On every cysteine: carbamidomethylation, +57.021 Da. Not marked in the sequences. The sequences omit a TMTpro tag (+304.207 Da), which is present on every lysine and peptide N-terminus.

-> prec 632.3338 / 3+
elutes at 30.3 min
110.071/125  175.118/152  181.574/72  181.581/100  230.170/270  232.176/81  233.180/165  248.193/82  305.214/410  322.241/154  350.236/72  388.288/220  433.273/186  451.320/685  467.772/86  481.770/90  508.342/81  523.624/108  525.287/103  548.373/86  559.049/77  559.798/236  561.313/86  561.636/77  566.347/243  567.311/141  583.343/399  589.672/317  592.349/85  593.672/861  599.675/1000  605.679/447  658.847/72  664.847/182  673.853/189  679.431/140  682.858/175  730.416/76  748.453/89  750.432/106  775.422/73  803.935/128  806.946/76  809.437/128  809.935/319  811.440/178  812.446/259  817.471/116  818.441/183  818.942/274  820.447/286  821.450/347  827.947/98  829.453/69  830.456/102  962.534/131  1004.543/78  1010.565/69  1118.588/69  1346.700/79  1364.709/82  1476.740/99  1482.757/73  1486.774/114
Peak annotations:
451.32	y1
566.35	y2
679.43	y3
433.27	b1
962.53	b6
481.77	b6^2
525.29	b7^2
748.45	y4-H3PO4
561.31	y8-H3PO4^2
730.42	b4-NH3
1118.59	b8-H3PO4
559.80	b8-H3PO4^2
1346.70	b10-H3PO4
673.85	b10-H3PO4^2
599.68	prec-H3PO4^3
305.21	whole tag
Ranked matches:
* QRSASQSS(+79.97)LDK	probable, 95%
Formula: C63[13C]14H134N19[15N]4O29P
Cleavages seen: 6 of 10
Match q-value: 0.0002
Species: Mus musculus
Neutral mass: 1893.980 Da
Stretches of unproven order: R2-Q6

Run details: The sample was obtained from Mus musculus. The sample: material: bone marrow-derived macrophages. Digestion was done with trypsin. The peptide ions were fragmented by HCD; the mass spectrometer was Orbitrap Eclipse.